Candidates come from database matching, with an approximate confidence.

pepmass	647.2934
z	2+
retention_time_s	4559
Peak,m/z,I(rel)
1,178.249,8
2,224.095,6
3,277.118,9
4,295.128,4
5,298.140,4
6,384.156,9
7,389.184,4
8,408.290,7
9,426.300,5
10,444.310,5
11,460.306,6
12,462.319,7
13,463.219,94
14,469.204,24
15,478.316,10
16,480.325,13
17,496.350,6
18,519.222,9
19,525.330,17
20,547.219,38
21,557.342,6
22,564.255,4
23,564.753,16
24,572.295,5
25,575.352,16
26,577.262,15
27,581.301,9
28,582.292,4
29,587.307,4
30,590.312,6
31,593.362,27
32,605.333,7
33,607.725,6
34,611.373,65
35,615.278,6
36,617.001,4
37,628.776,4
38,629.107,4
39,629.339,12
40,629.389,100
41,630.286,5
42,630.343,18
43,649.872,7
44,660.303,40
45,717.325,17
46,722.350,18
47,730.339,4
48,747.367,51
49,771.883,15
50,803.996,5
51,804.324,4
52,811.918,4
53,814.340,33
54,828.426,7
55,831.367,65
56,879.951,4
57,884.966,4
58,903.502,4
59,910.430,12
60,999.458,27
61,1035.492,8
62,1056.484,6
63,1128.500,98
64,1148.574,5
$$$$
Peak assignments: 1128.500 (b10+), 463.219 (y4+), 831.367 (b7+), 747.367 (y7+), 660.303 (b5+), 547.219 (b4+), 814.340 (b7-NH3+), 999.458 (b9+), 717.325 (b6+), 577.262 (y5+), 910.430 (y8+), 277.118 (y2-H2O+), 384.156 (b3+), 519.222 (a4+), 298.140 (int PAE), 295.128 (y2+), 730.339 (y7-NH3+)
Candidate peptides:
1) YGYYLGNPAEF [0.99]
Calculated mass: 1292.5714 Da | Explained intensity: 50% | Cleavages seen: 7 of 10 | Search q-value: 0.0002 | Taxon: Homo sapiens | Residues the ladder does not order: Y1-Y3, P8-A9

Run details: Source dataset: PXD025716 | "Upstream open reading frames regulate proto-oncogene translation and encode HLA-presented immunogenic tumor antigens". Taxonomy: Homo sapiens. The sample: material: CD34-enriched hematopoietic progenitor cells from mobilized blood; clinical group: benign (no hematological malignancy); extract: HLA class I peptides (W6/32 immunoaffinity); method: nano-LC-MS/MS, Orbitrap Fusion Lumos, CID, positive. No enzymatic digestion preceded the measurement of these peptides. Acquired with CID fragmentation.